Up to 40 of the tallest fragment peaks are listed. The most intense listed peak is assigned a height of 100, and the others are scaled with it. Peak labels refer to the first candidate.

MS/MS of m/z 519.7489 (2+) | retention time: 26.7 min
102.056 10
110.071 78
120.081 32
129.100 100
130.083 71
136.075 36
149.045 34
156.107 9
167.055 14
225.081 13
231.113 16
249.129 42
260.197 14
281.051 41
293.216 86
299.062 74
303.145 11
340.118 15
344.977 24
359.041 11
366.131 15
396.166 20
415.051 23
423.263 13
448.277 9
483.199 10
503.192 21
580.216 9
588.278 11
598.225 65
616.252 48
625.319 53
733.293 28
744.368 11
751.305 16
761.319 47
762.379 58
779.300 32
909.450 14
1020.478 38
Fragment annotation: {"y2": 260.20, "y3": 423.26, "y5": 625.32, "y6": 762.38, "y7": 909.45, "b6": 779.30, "y6-18": 744.37, "b3-18": 396.17, "b4-18": 483.20, "b5-18": 598.23, "a1": 102.06, "a6": 751.31, "int(SDY)": 366.13, "int(HSDY)": 503.19, "immonium H": 110.07, "immonium F": 120.08, "immonium Y": 136.08}
Ranked matches:
* EFHSDYIK, secure
Modified residues: none | Calculated monoisotopic mass: 1037.4818 Da | Explained intensity: 39% | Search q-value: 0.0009 | Observed mass: 1037.483 Da | Termini: one end was not made by the enzyme

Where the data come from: Protein cleavage by trypsin.